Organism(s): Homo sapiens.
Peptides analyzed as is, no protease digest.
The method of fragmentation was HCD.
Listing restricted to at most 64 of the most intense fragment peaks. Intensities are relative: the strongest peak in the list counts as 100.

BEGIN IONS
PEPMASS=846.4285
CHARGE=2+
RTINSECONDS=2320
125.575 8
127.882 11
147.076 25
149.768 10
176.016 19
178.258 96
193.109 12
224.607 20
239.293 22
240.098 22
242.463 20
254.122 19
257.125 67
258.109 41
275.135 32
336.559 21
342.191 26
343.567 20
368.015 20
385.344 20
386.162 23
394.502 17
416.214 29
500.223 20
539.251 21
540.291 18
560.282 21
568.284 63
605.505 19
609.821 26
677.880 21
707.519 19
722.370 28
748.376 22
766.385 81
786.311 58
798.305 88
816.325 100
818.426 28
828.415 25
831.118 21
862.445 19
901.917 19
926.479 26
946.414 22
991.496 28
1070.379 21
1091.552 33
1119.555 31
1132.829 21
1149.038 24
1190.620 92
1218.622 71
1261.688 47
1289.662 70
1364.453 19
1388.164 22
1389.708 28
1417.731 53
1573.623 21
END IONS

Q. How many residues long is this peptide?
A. Residues: 15.

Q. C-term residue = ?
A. Glutamine, written Q.

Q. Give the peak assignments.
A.
b7 766.385
b11 1218.622
b12 1289.662
y2-H2O 257.125
b5 568.284
b13 1417.731
y2-NH3 258.109
y2 275.135
b10 1119.555
b9 991.496
b11(2+) 609.821
y8 926.479
b3 342.191
y1 147.076
b7-H2O 748.376
b10(2+) 560.282
b2-NH3 254.122
a5 540.291

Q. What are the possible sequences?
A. NRAPEPTPQQVAQQQ (confidence 99%)

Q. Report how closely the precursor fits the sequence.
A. The m/z calculates to 846.4266, so the error is +2.2 ppm.